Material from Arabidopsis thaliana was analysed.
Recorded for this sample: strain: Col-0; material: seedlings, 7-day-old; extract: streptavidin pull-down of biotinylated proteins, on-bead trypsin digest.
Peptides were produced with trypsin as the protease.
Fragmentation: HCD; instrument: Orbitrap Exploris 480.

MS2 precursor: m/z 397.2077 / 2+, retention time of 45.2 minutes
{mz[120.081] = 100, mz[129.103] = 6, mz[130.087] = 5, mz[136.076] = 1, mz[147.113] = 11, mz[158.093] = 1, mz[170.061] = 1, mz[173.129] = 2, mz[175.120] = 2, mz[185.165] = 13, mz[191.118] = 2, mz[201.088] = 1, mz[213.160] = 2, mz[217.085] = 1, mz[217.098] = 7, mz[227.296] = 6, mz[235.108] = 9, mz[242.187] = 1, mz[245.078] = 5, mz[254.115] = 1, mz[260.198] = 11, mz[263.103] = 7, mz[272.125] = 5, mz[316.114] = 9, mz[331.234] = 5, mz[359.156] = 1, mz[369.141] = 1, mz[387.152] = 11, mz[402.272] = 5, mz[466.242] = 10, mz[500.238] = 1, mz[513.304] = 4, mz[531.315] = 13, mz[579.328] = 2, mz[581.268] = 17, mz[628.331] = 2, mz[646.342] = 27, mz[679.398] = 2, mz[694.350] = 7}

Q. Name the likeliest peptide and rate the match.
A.
#1 FDEAALK	99%

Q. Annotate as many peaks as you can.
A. imm F 120.081, y1-H2O 129.103, y1-NH3 130.087, y1 147.113, int. EA 201.088, a2 235.108, y2-H2O 242.187, int. DE 245.078, int. EAA-H2O 254.115, y2 260.198, b2 263.103, int. EAA 272.125, int. DEA 316.114, y3 331.234, int. DEAA 387.152, y4 402.272, y5-H2O 513.304, y5 531.315, y6-H2O 628.331, y6 646.342